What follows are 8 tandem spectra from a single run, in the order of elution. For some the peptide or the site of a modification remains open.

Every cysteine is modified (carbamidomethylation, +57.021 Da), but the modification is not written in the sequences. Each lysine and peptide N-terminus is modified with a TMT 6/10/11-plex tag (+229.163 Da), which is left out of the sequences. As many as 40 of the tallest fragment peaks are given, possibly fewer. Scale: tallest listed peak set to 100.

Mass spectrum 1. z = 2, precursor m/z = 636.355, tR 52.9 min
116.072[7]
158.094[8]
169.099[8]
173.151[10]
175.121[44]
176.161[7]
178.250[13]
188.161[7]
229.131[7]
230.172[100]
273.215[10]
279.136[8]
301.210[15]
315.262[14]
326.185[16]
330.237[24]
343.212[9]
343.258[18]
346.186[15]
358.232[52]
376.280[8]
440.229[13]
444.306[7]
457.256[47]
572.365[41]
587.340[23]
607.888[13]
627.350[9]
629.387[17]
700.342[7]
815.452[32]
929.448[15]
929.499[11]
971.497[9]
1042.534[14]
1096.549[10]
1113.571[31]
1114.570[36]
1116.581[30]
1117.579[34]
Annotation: 230.17: whole tag | 457.26: y4 | 175.12: y1 | 815.45: b6 | 587.34: b4 | 326.19: y3-NH3 | 301.21: b1 | 440.23: y4-NH3 | 929.50: b7 | 273.22: a1 | 343.21: y3 | 971.50: y9 | 627.35: parent-H2O²⁺ | 158.09: y1-NH3 | 229.13: y2-NH3
Peptide: ATGQLDNPAR
Certainty: almost certain, 99%

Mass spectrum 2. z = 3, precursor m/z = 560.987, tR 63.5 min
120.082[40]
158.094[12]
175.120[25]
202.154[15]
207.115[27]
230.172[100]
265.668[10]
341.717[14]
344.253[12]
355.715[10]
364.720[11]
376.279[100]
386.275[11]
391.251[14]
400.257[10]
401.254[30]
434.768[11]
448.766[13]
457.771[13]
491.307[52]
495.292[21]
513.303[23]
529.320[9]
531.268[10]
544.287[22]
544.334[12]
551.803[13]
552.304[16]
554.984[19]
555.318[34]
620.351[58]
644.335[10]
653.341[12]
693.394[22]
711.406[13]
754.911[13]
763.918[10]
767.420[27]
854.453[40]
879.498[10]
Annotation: no ion series assigned
Peptide: not identified

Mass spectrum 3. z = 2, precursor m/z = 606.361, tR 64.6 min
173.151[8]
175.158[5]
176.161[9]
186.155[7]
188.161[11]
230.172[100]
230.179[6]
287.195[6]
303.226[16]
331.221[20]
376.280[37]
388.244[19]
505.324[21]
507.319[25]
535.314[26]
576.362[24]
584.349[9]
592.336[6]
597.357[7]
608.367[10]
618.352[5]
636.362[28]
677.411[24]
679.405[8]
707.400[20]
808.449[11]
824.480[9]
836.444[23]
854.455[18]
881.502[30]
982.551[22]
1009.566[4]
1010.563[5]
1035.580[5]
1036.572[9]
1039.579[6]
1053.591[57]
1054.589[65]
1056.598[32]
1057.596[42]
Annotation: 230.17: whole tag | 376.28: y1 | 881.50: y6 | 636.36: b4 | 535.31: b3 | 507.32: a3 | 576.36: y3 | 677.41: y4 | 836.44: b6 | 505.32: y2 | 331.22: b1 | 707.40: b5 | 388.24: b2 | 303.23: a1 | 808.45: a6 | 608.37: a4 | 824.48: y5 | 679.41: a5 | 597.36: parent-H2O²⁺ | 618.35: b4-H2O
Peptide: TGFTAEK
Certainty: almost certain, 99%

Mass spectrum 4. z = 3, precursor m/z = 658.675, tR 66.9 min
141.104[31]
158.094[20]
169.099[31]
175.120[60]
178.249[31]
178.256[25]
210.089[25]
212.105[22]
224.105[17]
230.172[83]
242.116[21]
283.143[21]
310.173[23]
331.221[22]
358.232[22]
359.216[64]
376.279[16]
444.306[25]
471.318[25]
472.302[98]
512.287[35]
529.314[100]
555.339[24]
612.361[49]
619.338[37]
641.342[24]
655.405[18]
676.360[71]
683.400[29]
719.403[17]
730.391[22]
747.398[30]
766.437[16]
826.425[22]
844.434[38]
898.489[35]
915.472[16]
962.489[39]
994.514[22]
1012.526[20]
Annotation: no ion series assigned
Peptide: no confident match

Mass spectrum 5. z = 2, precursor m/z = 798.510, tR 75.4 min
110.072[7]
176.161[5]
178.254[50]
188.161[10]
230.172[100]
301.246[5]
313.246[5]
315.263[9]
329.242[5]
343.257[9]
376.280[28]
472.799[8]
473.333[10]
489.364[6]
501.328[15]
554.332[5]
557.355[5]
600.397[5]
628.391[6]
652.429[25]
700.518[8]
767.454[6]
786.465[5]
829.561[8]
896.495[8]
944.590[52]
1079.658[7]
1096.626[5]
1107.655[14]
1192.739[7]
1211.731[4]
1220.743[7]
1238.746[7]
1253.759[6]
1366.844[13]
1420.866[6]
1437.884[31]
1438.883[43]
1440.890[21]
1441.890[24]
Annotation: 230.17: whole tag | 944.59: b4 | 376.28: y1 | 652.43: y3 | 1107.66: b5 | 315.26: a1 | 343.26: b1 | 472.80: b4²⁺ | 829.56: b3 | 896.50: y5 | 700.52: b2 | 1220.74: b6 | 1079.66: a5 | 1192.74: a6 | 1253.76: y6 | 767.45: y4 | 489.36: y2 | 554.33: b5²⁺
Peptide: LKEDYLK
Certainty: almost certain, 99%

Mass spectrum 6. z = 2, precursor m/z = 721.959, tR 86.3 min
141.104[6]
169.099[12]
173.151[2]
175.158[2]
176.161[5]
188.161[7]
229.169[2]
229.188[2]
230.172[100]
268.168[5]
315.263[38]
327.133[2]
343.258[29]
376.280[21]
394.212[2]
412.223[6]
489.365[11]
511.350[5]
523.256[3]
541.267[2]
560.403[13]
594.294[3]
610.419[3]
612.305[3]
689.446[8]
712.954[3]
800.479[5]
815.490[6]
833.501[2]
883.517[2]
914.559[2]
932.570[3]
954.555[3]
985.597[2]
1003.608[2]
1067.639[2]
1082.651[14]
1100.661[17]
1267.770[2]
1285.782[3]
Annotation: no ion series assigned
Peptide: no reliable match

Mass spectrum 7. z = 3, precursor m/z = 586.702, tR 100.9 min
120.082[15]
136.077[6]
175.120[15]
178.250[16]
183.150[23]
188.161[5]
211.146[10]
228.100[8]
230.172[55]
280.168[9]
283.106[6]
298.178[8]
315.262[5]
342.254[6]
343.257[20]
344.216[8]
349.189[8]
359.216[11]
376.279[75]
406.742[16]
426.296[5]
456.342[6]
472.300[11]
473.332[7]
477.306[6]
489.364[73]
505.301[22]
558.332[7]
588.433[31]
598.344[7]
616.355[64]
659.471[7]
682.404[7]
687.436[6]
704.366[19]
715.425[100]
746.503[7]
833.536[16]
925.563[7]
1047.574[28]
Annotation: no ion series assigned
Peptide: no confident match

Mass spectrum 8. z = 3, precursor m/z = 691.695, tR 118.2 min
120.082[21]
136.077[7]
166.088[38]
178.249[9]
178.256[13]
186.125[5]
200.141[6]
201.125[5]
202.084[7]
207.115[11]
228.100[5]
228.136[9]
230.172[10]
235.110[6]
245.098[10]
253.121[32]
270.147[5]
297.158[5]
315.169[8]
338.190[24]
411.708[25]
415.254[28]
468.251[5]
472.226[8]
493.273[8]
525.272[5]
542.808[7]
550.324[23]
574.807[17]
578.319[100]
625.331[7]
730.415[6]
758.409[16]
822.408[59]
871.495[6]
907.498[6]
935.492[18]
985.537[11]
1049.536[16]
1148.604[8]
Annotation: 578.32: b3 | 822.41: b5 | 166.09: y1 | 253.12: y2 | 415.25: b2 | 550.32: a3 | 120.08: F immonium | 935.49: b6 | 1049.54: b7 | 758.41: b5-CH4SO | 985.54: b7-CH4SO | 230.17: whole tag | 245.10: int. PM(ox) | 228.14: int. IN | 1148.60: b8 | 315.17: int. NVT | 472.23: int. PM(ox)IN | 202.08: int. SN | 136.08: Y immonium | 200.14: int. IN-CO | 235.11: y2-H2O | 907.50: a6 | 871.50: b6-CH4SO | 201.13: int. VT | 297.16: int. NVT-H2O
Peptide: ANYPM(ox)INVTSGLSNISF
Certainty: highly likely, 95%
Other possibilities: ANYP(ox)MINVTSGLSNISF - less likely, 5%

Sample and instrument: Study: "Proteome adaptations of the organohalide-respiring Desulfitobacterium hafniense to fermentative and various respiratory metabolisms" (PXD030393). The sample comes from Desulfitobacterium hafniense DCB-2. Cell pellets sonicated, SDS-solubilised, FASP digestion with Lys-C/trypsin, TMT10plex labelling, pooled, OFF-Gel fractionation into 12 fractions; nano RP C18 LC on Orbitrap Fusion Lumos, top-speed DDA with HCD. The sample: strain: DCB-2; material: cells; extract: OFF-Gel peptide fraction; fraction: 07. The proteins underwent trypsin digestion. Precursors were fragmented using HCD; instrument: Orbitrap Fusion Lumos.